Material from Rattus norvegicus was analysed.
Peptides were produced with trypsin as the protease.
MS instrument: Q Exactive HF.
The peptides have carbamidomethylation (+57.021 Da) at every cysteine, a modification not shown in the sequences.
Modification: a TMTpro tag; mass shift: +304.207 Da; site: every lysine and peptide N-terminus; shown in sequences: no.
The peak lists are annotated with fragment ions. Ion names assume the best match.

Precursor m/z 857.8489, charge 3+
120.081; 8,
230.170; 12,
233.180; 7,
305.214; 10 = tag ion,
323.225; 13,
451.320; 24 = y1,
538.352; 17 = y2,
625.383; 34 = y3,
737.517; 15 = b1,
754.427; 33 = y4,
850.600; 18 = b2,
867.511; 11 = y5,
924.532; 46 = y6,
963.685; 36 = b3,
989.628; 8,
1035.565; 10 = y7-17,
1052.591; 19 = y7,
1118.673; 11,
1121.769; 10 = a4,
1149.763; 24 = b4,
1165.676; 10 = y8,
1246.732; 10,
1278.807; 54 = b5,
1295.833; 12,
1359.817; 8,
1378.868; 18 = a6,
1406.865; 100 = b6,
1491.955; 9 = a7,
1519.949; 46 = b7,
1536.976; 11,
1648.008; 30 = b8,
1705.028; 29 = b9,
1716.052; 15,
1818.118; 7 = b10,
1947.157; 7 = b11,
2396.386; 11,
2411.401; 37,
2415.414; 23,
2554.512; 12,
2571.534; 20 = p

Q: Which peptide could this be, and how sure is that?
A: KLLWEQLQGLESSK - very strong

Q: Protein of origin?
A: GRIP1-associated protein 1 (Gripap1, Q9JHZ4), residues 200 to 213.

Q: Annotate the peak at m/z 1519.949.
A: m/z 1519.949 corresponds to b7, i.e. the first 7 residues (KLLWEQL), charge 1+.